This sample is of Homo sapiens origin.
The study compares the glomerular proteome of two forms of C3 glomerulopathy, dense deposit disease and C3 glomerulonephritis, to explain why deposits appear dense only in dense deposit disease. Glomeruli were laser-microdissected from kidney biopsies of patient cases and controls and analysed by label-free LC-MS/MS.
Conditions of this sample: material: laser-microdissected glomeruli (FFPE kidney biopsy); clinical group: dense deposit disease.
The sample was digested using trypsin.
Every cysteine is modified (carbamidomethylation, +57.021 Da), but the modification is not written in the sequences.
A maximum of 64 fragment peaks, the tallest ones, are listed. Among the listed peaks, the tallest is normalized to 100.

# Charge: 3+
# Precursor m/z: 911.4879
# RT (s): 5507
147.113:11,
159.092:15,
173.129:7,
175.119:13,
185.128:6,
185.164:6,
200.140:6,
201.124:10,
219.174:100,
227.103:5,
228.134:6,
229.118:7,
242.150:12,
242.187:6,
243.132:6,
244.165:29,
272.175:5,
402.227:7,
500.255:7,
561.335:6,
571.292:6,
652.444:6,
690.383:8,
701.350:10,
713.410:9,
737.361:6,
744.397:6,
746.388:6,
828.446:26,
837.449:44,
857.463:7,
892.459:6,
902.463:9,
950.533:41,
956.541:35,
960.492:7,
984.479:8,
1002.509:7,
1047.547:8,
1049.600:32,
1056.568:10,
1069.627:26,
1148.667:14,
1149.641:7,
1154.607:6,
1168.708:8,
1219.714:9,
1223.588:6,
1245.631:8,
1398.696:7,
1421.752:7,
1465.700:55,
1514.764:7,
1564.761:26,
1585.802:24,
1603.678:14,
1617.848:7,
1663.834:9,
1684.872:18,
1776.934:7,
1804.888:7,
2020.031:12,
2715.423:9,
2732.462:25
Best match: YGNFDILRDELEVVLKDVLQEPK
Estimated confidence: good, 90%
PTMs: none
Molecular formula: C124H198N30O39
Matched intensity: 30%
Bonds covered: 8 of 22
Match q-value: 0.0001
Source protein: Neprilysin (MME, P08473)
Protein positions: 104-126
Organism: Homo sapiens
Precursor neutral mass: 2731.442 Da
Ion assignments:
y1 147.11
y2 244.17
y7 828.45
y8 956.54
y9 1069.63
y10 1168.71
b12 1465.70
b13 1564.76
b14 1663.83
b15 1776.93
b17 2020.03
prec 2732.46